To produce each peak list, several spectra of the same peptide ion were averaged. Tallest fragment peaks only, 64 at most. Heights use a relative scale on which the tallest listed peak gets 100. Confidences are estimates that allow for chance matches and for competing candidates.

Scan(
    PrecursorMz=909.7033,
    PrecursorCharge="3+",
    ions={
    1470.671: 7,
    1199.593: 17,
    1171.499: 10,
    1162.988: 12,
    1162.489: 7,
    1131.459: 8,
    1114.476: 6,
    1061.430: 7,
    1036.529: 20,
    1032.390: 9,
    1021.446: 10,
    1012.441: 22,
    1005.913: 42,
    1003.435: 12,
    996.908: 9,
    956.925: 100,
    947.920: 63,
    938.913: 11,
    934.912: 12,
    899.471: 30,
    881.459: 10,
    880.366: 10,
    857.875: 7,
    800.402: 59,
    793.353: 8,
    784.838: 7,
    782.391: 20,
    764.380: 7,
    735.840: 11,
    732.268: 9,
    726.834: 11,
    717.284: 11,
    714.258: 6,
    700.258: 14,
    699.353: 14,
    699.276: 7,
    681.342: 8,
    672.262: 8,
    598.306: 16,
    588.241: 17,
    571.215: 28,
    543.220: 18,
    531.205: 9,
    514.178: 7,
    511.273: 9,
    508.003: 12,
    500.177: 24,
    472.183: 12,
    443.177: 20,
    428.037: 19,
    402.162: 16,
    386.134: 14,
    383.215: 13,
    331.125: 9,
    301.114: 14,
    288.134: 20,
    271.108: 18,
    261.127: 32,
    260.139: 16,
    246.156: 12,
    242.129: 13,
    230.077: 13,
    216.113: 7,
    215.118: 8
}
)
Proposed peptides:
- WTDNAEPTEDS(ph)SDYHVTTSQHAR (prob. 0.55)
- WTDNAEPTEDSS(ph)DYHVTTSQHAR (prob. 0.45)
Same sequence; the site is what is uncertain.
Protein match: Translation initiation factor IF-2 (infB, P0A705); Location: 215-237
Annotated peaks (top candidate): {"956.925": "y(17)-H3PO4++", "800.402": "y(7)", "1005.913": "y(17)++", "899.471": "y(8)", "571.215": "b(5)-NH3", "500.177": "b(4)-NH3", "288.134": "b(2)", "443.177": "internal PTED", "782.391": "y(7)-H2O", "1036.529": "y(9)", "1199.593": "y(10)", "588.241": "b(5)", "260.139": "a(2)", "402.162": "internal TDNA", "598.306": "y(5)", "699.353": "y(6)", "301.114": "internal DNA", "700.258": "b(6)-NH3", "230.077": "internal DN", "383.215": "y(3)", "246.156": "y(2)", "717.284": "b(6)", "735.840": "y(13)-H3PO4++", "881.459": "y(8)-H2O", "1171.499": "y(21)-H3PO4++", "1021.446": "y(18)-H3PO4++", "511.273": "y(4)", "996.908": "y(17)-H2O++", "331.125": "internal TDN", "793.353": "y(14)-H3PO4++", "681.342": "y(6)-H2O", "1061.430": "y(18)-H2O++", "857.875": "y(15)-H3PO4++", "699.276": "b(6)-H2O", "1470.671": "y(13)-H3PO4"}

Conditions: Species: Escherichia coli. Acquired with HCD fragmentation.